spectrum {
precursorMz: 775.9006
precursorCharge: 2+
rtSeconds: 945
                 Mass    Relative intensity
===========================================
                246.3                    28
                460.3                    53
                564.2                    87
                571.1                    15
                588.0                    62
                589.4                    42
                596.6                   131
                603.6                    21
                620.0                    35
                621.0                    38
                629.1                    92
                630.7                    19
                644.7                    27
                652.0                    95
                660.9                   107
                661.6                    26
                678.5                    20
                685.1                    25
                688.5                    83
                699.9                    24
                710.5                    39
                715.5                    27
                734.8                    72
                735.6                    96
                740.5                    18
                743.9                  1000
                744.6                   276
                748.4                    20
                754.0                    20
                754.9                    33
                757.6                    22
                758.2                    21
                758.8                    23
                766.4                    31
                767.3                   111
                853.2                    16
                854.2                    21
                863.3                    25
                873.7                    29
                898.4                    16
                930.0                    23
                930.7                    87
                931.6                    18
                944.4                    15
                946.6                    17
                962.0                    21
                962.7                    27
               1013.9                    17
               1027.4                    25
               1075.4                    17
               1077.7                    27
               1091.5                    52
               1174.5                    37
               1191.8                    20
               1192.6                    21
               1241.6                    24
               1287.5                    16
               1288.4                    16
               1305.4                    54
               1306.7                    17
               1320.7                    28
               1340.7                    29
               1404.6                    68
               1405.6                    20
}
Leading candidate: MVENM(ox)GGKVETIVK
Assignment confidence: 99%
Next best: none in contention
Mods: oxidation on M5
Calculated monoisotopic mass: 1549.7844 Da
Cleavages seen: 12 of 13
Source protein: BMP family ABC transporter substrate-binding protein (ACWI_25320, A0A1F2PES9)
Location: 60-73
Species: Acetobacterium wieringae
Fragment ions:
246.3	y2
460.3	y4
589.4	y5
596.6	y11²⁺
652.0	y12-H2O²⁺
660.9	y12²⁺
688.5	y6
710.5	y13²⁺
863.3	b8
873.7	y8
930.7	y9
931.6	y9 13C
1077.7	y10
1091.5	b10
1174.5	b11-H2O
1192.6	b11
1320.7	y12
1404.6	b13
1405.6	b13 13C

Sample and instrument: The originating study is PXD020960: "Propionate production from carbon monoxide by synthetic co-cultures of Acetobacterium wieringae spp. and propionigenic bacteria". Species in the dataset: Acetobacterium wieringae and Anaerotignum neopropionicum DSM 3847. The study asks how a synthetic co-culture of the carboxydotrophic acetogen Acetobacterium wieringae strain JM and the propionigenic Anaerotignum neopropionicum converts carbon monoxide into propionate. Co-cultures grown on CO with acetate were sampled for proteomics at the acetogenic phase (day 4) and at later propionigenic phases (days 11 and 15); gel lanes were cut into slices and measured separately. Protein digestion was performed with trypsin. How were the spectra acquired? On LTQ Orbitrap, using CID. Low-resolution MS/MS; allow 0.5 m/z on fragment masses.